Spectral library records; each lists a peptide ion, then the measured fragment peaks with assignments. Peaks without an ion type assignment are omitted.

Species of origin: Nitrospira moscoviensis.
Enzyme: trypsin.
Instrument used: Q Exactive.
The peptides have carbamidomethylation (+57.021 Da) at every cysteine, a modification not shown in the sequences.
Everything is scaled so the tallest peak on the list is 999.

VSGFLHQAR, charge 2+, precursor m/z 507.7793
<pre>
- 915.474 (104) (y8);
- 828.442 (128) (y7);
- 624.359 (217) (y5);
- 511.276 (413) (y4);
- 458.245 (121) (y8++);
- 386.215 (91) (y6++);
- 374.216 (195) (y3);
- 312.684 (113) (y5++);
- 292.130 (146) (int. SGF);
- 256.142 (144) (y4++);
- 246.157 (73) (y2);
- 226.119 (158) (b3-H2O);
- 187.108 (139) (b2);
- 175.119 (423) (y1);
- 159.113 (201) (a2);
- 158.093 (85) (y1-NH3);
- 120.081 (537) (imm F);
- 112.088 (71) (imm R-NH3);
- 110.072 (556) (imm H);
- 101.072 (226) (imm Q);
- 86.097 (689) (imm L/I);
- 84.045 (126) (imm Q-NH3);
- 72.082 (999) (imm V)
</pre>
Probability: 0.99

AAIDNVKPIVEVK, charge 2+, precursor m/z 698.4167
<pre>
- 1140.646 (96) (y10);
- 1025.624 (96) (y9);
- 812.523 (340) (y7);
- 684.431 (692) (y6);
- 666.419 (108) (y6-H2O);
- 584.301 (147) (b6);
- 538.322 (132) (int. PIVEV);
- 474.296 (161) (y4);
- 439.257 (282) (int. PIVE);
- 438.309 (109) (int. VKPI);
- 357.214 (130) (y3-H2O);
- 310.213 (113) (int. PIV);
- 256.167 (98) (b3);
- 246.182 (535) (y2);
- 230.078 (205) (int. DN);
- 229.118 (238) (int. ID);
- 228.172 (113) (a3);
- 211.144 (177) (int. PI);
- 183.150 (153) (int. PI-CO);
- 147.113 (676) (y1);
- 143.082 (243) (b2);
- 130.087 (330) (y1-NH3);
- 129.103 (999) (y1-H2O);
- 115.087 (220) (a2);
- 102.056 (107) (imm E)
</pre>
Probability: 0.99

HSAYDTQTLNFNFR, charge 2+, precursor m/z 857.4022
<pre>
- 1576.739 (207) (y13);
- 1489.710 (321) (y12);
- 1418.682 (162) (y11);
- 1255.605 (180) (y10);
- 1140.583 (310) (y9);
- 1039.535 (124) (y8);
- 911.478 (120) (y7);
- 810.434 (120) (y6);
- 697.344 (122) (y5);
- 574.229 (96) (b5);
- 459.201 (94) (b4);
- 436.234 (92) (y3);
- 296.138 (165) (b3);
- 278.124 (101) (b3-H2O);
- 262.119 (72) (int. NF);
- 225.098 (999) (b2);
- 207.088 (113) (b2-H2O);
- 197.104 (152) (a2);
- 175.119 (302) (y1);
- 158.092 (85) (y1-NH3);
- 136.076 (329) (imm Y);
- 120.081 (192) (imm F)
</pre>
Probability: 0.99